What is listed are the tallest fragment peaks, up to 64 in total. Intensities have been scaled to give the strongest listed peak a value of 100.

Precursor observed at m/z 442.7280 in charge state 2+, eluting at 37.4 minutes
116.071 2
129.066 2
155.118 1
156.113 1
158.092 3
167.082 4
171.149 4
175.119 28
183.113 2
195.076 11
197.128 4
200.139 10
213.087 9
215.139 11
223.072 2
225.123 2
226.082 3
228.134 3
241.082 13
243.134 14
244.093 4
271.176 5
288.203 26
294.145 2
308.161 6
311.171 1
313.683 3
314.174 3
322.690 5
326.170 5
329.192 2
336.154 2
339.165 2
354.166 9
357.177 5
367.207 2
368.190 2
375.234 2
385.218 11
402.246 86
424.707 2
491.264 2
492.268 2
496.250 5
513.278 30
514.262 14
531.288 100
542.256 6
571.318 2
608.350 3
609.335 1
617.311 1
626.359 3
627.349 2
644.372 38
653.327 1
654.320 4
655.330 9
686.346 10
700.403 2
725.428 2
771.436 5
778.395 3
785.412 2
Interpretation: [-17.0265]-QELENIR
Match confidence: very high, 99%
Alternatives: none close
Elemental formula: C37H61N11O14 | Error: +1.7 ppm | Intensity explained: 80% | From protein: Cytohesin-1 (CYTH1, Q15438) | Taxon: Homo sapiens | Measured neutral mass: 883.441 Da | Stretches of unproven order: Q1-E2
Ions assigned: 158.092: y1-NH3 | 175.119: y1 | 200.139: int(NI-CO) | 213.087: a2 | 215.139: int(EL-CO) | 223.072: b2-H2O | 225.123: int(EL-H2O) | 226.082: int(EN-H2O) | 228.134: int(NI) | 241.082: b2 | 243.134: int(EL) | 244.093: int(EN) | 271.176: y2-NH3 | 288.203: y2 | 313.683: y5-H2O^2 | 314.174: y5-NH3^2 | 322.690: y5^2 | 326.170: a3 | 336.154: b3-H2O | 339.165: int(LEN-H2O) | 354.166: b3 | 357.177: int(LEN) | 385.218: y3-NH3 | 402.246: y3 | 513.278: y4-H2O | 514.262: y4-NH3 | 531.288: y4 | 626.359: y5-H2O | 627.349: y5-NH3 | 644.372: y5

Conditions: Sample source (organism): Homo sapiens. Proteins were subjected to digestion with trypsin. For these spectra the fragmentation method was HCD.